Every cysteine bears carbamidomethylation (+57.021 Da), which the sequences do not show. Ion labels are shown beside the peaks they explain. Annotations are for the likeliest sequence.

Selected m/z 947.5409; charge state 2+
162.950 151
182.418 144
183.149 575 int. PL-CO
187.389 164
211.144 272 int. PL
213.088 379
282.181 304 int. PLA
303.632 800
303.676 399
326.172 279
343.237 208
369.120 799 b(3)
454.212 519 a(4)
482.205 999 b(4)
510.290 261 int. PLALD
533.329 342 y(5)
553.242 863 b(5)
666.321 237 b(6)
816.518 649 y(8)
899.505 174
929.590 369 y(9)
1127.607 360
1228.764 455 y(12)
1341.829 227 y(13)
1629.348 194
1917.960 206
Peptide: (-17.03)-QCPLALDAILGLLSLSVK (fairly high)
Modifications: cyclisation to pyroglutamate on the N-terminus; Elemental formula: C86H148N20O25S; Theoretical neutral mass: 1893.0645 Da; Share of listed intensity explained: 67%; Cleavages seen: 7 of 17; Protein's organism: Homo sapiens; Neutral mass: 1893.067 Da; Order not shown by the fragments: Q1-P3, D7-I9, G11-L13, S14-K18

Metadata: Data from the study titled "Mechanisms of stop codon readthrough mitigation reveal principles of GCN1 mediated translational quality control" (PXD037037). Species listed for the study: Caenorhabditis elegans and Homo sapiens. Proteolytic enzyme: trypsin. Precursors were fragmented using HCD; instrument: Q Exactive HF.